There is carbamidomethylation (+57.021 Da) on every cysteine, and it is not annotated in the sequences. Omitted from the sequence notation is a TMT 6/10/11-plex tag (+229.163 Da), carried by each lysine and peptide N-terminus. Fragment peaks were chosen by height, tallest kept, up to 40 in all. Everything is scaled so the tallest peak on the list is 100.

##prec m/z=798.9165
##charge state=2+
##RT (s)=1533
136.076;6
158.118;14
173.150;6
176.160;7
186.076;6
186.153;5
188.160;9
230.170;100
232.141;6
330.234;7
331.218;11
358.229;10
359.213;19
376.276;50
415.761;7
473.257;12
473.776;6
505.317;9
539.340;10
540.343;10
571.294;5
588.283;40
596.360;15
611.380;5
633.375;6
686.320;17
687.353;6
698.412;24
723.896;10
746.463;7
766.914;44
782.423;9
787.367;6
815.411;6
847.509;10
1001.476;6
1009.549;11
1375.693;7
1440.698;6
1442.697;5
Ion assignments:
- y1 +K, 376.276
- y2 +Y, 539.340
- y3 +G, 596.360
- y5 +GE, 782.423
- y7 +VQ, 1009.549
- b1 +Q, 358.229
- b2 +D, 473.257
- b3 +D, 588.283
- b4 +V, 687.353
- b5 +Q, 815.411
- b7 +GE, 1001.476
- a1, 330.234
- imm Y, 136.076
- intact tag, 230.170
Rank 1: QDDVQGEGYK
Match confidence: 99%
PTMs: only the fixed ones
Calculated monoisotopic mass: 1595.8197 Da
Precursor mass error: -0.8 ppm
Explained intensity: 52%
Precursor neutral mass: 1595.818 Da
Order taken from the database: G6-E7

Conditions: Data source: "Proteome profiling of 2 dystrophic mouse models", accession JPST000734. The sample was sourced from Mus musculus. The sample: strain: C57BL/6 background; material: tibialis anterior muscle; health: mixed: healthy and Duchenne muscular dystrophy models; time: 80 weeks of age; multiplexed genotypes: wild type, mdx, mdx52 (3 mice each); fraction: IEF fraction 18. The protease here was trypsin. Which instrument and fragmentation? Q Exactive and HCD.